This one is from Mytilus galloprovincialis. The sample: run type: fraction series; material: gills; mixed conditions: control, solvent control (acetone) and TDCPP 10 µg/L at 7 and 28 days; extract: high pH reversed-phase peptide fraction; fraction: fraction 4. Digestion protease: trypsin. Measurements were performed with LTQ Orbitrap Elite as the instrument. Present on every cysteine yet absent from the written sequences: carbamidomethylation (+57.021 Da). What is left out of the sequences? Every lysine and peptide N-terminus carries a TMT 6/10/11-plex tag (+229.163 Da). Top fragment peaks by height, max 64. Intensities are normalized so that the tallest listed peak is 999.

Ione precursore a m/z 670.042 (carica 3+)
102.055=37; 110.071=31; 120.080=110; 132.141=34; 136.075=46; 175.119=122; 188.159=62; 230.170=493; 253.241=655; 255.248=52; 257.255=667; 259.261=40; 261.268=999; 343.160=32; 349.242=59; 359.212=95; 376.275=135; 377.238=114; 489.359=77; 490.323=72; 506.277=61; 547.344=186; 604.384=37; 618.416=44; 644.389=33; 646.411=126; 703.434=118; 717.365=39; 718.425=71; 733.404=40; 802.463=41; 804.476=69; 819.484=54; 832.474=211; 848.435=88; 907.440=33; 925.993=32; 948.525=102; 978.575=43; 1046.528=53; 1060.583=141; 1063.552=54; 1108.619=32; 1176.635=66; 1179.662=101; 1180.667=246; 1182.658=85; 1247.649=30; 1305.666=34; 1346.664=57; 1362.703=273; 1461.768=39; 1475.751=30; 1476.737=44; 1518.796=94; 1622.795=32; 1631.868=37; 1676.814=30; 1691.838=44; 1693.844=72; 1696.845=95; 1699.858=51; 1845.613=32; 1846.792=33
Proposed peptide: FLGVGEIDEGTKER
P(correct): 0.99
PTMs: only the fixed ones; Calculated monoisotopic mass: 2007.1043 Da; Intensity explained: 39%; Cleavages seen: 10 of 13; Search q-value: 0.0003
Assigned peaks:
102.055: imm(E)
120.080: imm(F)
175.119: y1
230.170: tag ion
343.160: int. GVGE
349.242: a1
377.238: b1
490.323: b2
547.344: b3
618.416: a4
644.389: y3-NH3
646.411: b4
703.434: b5
802.463: y5-NH3
804.476: a6
819.484: y5
832.474: b6
948.525: y6
1046.528: y7-NH3
1060.583: b8
1063.552: y7
1176.635: y8
1305.666: y9
1362.703: y10
1461.768: y11
1518.796: y12
1631.868: y13
Probably co-isolated: EFINDIK, charge 2, m/z 668.90; its peaks: y1 376.275, y2 489.359, b2 506.277, y3 604.384, y4 718.425, b4 733.404, b5 848.435, y6 978.575